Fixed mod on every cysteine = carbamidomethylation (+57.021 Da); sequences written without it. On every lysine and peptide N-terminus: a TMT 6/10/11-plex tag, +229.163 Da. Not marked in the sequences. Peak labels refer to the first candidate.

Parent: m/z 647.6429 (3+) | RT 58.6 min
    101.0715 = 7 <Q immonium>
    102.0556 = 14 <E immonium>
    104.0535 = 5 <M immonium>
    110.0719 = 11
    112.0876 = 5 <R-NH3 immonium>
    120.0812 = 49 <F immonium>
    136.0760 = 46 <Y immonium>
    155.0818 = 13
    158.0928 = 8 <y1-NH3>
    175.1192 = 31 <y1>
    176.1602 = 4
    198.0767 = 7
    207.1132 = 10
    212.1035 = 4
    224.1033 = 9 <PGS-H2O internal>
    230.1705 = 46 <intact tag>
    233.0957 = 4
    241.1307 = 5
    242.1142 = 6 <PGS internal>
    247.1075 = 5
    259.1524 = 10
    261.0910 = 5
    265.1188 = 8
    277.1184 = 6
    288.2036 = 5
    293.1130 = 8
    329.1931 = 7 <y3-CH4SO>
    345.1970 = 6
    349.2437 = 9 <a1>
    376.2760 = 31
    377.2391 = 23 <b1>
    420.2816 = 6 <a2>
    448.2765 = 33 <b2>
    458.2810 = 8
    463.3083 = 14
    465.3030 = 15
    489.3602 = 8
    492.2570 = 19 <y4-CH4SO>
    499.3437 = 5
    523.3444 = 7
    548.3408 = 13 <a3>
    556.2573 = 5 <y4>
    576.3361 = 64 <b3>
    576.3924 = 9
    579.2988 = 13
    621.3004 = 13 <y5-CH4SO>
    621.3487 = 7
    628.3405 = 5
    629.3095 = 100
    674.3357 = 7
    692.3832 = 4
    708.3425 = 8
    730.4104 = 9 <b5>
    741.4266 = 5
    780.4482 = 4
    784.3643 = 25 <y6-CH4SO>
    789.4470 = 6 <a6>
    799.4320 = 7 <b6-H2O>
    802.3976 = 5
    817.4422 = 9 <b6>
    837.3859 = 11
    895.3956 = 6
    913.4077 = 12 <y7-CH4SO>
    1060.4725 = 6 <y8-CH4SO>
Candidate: FAQPGSFEYEYAM[Oxidation]R
Reliability: 0.99
Alternatives: none close
Modified residues: oxidation on M13 | Molecular formula: C86[13C]4H126N19[15N]O26S | Calculated monoisotopic mass: 1939.8977 Da | Intensity explained: 56% | Bonds covered: 7 of 13 | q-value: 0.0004 | Protein's organism: Mus musculus | Measured neutral mass: 1939.907 Da

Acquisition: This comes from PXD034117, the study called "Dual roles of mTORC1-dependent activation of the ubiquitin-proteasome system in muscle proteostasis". Species: Mus musculus. Recorded for this sample: material: skeletal muscle. Proteolysis was carried out with trypsin. Spectra from Q Exactive HF.